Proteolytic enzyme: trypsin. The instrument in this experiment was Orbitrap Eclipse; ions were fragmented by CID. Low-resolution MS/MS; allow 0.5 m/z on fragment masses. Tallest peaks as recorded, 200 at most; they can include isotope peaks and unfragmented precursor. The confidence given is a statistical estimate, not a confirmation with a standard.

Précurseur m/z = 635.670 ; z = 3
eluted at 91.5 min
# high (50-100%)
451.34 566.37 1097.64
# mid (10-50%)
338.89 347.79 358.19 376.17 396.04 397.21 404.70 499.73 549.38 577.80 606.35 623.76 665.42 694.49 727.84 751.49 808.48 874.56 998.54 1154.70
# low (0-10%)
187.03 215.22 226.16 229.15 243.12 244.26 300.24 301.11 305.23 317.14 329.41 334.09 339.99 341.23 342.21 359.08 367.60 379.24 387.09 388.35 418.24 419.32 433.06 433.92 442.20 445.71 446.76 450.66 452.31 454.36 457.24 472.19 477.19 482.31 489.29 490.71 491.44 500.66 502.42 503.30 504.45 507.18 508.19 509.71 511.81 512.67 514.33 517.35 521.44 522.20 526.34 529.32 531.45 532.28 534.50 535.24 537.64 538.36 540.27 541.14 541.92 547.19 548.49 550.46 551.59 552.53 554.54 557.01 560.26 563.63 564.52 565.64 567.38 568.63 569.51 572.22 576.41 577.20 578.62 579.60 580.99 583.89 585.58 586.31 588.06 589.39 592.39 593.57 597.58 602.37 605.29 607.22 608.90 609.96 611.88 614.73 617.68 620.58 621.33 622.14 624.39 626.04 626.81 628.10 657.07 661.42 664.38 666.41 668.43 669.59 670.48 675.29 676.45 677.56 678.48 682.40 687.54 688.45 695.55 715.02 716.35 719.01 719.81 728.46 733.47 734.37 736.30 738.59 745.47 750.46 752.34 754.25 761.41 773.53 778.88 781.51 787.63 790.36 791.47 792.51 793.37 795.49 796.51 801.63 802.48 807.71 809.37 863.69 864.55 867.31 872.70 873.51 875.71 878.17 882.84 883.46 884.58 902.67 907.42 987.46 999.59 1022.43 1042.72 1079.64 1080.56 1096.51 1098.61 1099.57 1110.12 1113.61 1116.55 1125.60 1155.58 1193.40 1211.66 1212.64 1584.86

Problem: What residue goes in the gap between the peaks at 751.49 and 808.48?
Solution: The step is 56.99; glycine (G) has residue mass 57.02 and matches it.

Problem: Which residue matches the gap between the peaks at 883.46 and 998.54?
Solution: They sit 115.08 apart, and that matches aspartate (D) (residue mass 115.03).

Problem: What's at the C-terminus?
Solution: K, that is, lysine.

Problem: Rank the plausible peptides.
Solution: (+304.21)-FNVW(+31.99)DVGGQDK(+304.21)
Probability correct: 0.90
Could also be: none found

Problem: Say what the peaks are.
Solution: 566.37 (y2 or b2), 451.34 (y1), 1097.64 (b6), 998.54 (b5), 549.38 (b6^2+ or b2-NH3), 808.48 (y5), 577.80 (b7^2+), 499.73 (b5^2+), 665.42 (b3), 606.35 (b8^2+), 404.70 (y5^2+), 751.49 (y4), 396.04 (y5-H2O^2+), 1154.70 (b7), 727.84 (b10^2+ or y10^2+), 694.49 (y3), 347.79 (y3^2+), 376.17 (y4^2+), 791.47 (y5-NH3), 719.01 (b10-H2O^2+ or y10-NH3^2+), 454.36 (y6^2+), 883.46 (b4), 1098.61 (b6 13C), 1211.66 (b8), 999.59 (b5 13C), 511.81 (y7^2+), 809.37 (y5 13C), 666.41 (b3 13C), 538.36 (a2), 792.51 (y5-NH3 13C), 1155.58 (b7 13C), 1212.64 (b8 13C), 884.58 (b4 13C), 752.34 (y4 13C), 695.55 (y3 13C)